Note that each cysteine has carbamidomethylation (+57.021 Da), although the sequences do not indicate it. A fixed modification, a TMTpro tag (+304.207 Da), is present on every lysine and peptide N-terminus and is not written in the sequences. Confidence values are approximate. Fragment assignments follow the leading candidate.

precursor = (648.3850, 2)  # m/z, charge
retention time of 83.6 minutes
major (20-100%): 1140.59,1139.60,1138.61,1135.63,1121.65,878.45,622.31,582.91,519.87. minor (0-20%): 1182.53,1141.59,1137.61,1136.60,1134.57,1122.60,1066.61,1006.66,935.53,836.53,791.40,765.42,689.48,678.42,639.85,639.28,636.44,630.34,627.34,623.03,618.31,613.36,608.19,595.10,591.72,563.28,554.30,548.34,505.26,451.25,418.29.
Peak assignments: y6 (678.42), y7 +L (791.40), y8 +S (878.45), b1 +L (418.29), b2 +S (505.26), b3 +L (618.31), b4 +A (689.48), b5 +F (836.53), b6 +V (935.53), b7 +A (1006.66), b8 +D (1121.65), parent-H2O(2+) (639.28), b8 isotope (1122.60)
Sequence: LSLAFVADR (prob. 0.99)
Molecular formula: C53[13C]7H99N13[15N]2O16
Monoisotopic mass: 1294.7570 Da
Intensity explained: 24%
Neutral mass: 1294.755 Da
Residues whose order the peaks leave open: none

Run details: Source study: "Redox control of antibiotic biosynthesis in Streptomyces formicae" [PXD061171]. Sample source (organism): Streptomyces formicae. Recorded for this sample: material: whole-cell biomass; medium: SFM agar; time: 5 days growth. Digestion was done with trypsin. MS/MS on Orbitrap Eclipse, fragmentation by CID. Low-resolution MS/MS; allow 0.5 m/z on fragment masses.